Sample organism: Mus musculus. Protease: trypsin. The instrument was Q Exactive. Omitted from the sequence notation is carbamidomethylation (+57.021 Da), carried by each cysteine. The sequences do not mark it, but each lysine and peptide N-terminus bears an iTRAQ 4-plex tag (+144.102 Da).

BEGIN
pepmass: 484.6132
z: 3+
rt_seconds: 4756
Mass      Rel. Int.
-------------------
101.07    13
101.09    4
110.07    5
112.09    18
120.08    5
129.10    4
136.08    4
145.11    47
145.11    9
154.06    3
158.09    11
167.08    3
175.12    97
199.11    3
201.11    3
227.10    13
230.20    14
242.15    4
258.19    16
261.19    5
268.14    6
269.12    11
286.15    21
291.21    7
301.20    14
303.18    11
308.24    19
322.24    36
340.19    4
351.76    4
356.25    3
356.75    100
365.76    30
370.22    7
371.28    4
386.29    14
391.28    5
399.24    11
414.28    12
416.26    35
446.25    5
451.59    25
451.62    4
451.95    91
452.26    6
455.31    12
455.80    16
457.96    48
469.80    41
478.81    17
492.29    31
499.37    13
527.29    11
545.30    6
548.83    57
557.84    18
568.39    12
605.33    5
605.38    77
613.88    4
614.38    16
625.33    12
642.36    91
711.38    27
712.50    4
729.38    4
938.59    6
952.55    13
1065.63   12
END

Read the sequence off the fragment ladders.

The precursor at m/z 484.6132 with charge 3+ has a neutral mass of 1450.818 Da.

y series, C-terminal residue first, counted from water plus a proton (19.018):
y1 175.12: +156.10 = R
y2 303.18: +128.06 = Q
y3 416.26: +113.08 = L/I
y4 545.30: +129.04 = E
y5 642.36: +97.06 = P
Last y ion to whole peptide (MH+): 809.47 = an unread stretch

b ladder, starting at 1.007 for a proton, read from the N-terminus:
b1 258.19: +257.18 = L/I with the terminal +144.10
b2 371.28: +113.09 = L/I

Across the two ladders, b 371.28 to the complement of y 642.36: 439.19 = an unread stretch

Combined: LL[439.19]PELQR. These steps give only the mass of each gap. Read L as L or I.

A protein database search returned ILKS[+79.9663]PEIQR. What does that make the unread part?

Gap 439.19 -> K[+144.1021]S[+79.9663] (439.195)
The whole peptide comes to 1450.815 Da, against 1450.818 measured.

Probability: 0.99
Fragment ions:
175.12  y1+
303.18  y2+
416.26  y3+
545.30  y4+
642.36  y5+
258.19  b1+
371.28  b2+
322.24  b3++
158.09  y1-NH3+
286.15  y2-NH3+
399.24  y3-NH3+
527.29  y4-H2O+
625.33  y5-NH3+
711.38  y6-H3PO4+
492.29  y7-H3PO4++
548.83  y8-H3PO4++
712.50  b4-H3PO4+
356.75  b4-H3PO4++
938.59  b6-H3PO4+
469.80  b6-H3PO4++
230.20  a1+
451.95  prec-H3PO4+++
199.11  internal-PE-CO
227.10  internal-PE
242.15  internal-IQ
340.19  internal-PEI
386.29  internal-LK
101.07  immonium Q
112.09  immonium R-NH3
145.11  cleaved tag